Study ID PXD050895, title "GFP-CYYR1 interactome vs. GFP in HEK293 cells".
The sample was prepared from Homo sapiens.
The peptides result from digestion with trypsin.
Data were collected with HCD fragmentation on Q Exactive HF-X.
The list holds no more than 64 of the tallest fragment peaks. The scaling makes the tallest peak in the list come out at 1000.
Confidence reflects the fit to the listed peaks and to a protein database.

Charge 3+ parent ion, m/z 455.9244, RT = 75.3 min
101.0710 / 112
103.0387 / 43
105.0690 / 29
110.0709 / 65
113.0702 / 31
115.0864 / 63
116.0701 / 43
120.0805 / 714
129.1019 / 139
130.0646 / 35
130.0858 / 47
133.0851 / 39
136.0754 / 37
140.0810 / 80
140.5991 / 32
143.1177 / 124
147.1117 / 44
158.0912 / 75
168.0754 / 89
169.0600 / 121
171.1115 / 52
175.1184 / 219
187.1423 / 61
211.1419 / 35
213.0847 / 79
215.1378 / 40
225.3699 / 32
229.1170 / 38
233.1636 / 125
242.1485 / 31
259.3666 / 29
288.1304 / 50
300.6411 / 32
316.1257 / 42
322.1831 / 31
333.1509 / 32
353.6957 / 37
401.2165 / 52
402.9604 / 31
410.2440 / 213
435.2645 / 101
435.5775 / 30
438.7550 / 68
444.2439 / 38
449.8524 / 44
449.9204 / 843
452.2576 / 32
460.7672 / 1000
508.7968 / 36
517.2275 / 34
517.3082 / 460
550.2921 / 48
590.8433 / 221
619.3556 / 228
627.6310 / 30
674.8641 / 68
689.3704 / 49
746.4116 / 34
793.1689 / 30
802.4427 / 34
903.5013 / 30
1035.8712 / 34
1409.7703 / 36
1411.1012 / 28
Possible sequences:
1) QGFITLRDLFR [99%]
Elemental formula: C63H100N18O16
Theoretical neutral mass: 1364.7565 Da
Precursor error: -3.7 ppm
Bonds covered: 10 of 10
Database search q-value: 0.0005
Stretches of unproven order: none
Identified fragments: 101.07 is a_1, 120.08 is F immonium, 158.09 is a_2, 168.08 is b_2-18, 169.06 is b_2-17, 175.12 is y_1, 187.14 is internal IT-28, 215.14 is internal IT, 229.12 is internal DL, 316.13 is b_3-17, 322.18 is y_2, 333.15 is b_3, 353.70 is y_5^2+, 410.24 is y_6^2+, 435.26 is y_3, 449.92 is parent-18^3+, 452.26 is y_7-17^2+, 460.77 is y_7^2+, 508.80 is y_8-17^2+, 517.31 is y_8^2+, 550.29 is y_4, 590.84 is y_9^2+, 619.36 is y_10^2+, 689.37 is y_5-17, 802.44 is y_6-17, 903.50 is y_7-17